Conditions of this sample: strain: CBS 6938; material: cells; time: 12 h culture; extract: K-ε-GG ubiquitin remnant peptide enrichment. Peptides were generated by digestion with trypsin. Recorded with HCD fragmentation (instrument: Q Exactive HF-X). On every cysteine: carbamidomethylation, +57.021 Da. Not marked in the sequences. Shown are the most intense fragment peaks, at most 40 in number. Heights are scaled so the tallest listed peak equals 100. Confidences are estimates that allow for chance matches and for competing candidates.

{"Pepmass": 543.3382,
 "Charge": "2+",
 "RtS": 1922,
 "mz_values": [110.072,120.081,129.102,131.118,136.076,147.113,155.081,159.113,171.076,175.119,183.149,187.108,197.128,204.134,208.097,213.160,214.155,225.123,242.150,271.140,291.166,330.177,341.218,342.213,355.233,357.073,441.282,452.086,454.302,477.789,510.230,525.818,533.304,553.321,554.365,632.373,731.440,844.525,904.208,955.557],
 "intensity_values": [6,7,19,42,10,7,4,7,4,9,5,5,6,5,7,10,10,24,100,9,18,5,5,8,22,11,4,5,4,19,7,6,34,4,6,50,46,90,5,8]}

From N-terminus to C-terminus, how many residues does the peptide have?
Number of residues: 9.

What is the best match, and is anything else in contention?
LQLVVK[+114.0429]SGK
Assignment confidence: 0.99

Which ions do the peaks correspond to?
y1-H2O 129.10; y1 147.11; y2-NH3 187.11; y2 204.13; internal LV 213.16; a2 214.16; b2-NH3 225.12; b2 242.15; y3 291.17; internal K[+114.0429]S 330.18; internal QLV 341.22; internal VK[+114.0429] 342.21; b3 355.23; internal VVK[+114.0429] 441.28; b4 454.30; y8-H2O++ 477.79; y4 533.30; internal LVVK[+114.0429] 554.37; y5 632.37; y6 731.44; y7 844.53; y8-NH3 955.56

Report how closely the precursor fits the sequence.
Since the calculated m/z is 543.3375, the error works out to +1.3 ppm.

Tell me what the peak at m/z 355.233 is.
The ion at m/z 355.233 is b3, corresponding to the first 3 residues (LQL), charge 1+.

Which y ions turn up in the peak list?
y1, y2, y3, y4, y5, y6 and y7.

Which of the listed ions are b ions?
b2, b3 and b4.